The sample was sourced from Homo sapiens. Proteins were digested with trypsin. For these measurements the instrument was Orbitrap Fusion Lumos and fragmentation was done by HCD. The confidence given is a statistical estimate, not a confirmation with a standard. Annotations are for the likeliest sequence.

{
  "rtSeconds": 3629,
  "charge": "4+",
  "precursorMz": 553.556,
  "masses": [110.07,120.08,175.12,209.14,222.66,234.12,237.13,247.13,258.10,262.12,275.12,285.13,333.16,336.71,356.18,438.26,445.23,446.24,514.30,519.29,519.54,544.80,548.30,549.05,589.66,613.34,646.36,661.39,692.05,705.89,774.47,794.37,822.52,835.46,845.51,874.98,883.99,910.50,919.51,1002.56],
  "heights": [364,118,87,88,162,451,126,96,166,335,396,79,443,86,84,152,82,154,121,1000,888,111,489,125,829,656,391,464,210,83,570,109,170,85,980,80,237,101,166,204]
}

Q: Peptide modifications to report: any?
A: Nope.

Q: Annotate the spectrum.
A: 110.07 (immonium H), 175.12 (y1+), 222.66 (y3++), 247.13 (a2+), 275.12 (b2+), 336.71 (y5++), 356.18 (b3-H2O+), 438.26 (y10+++), 445.23 (b4+), 514.30 (y12+++), 519.29 (y17++++), 519.54 (y17++++ isotope), 549.05 (prec-H2O++++), 589.66 (y14+++), 613.34 (y15+++), 646.36 (y16+++), 692.05 (y17+++), 835.46 (y13++), 874.98 (y14-H2O++), 883.99 (y14++), 910.50 (y15-H2O++), 919.51 (y15++)

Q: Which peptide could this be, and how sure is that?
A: HHVAPELDELRLELDRLR, probability 99%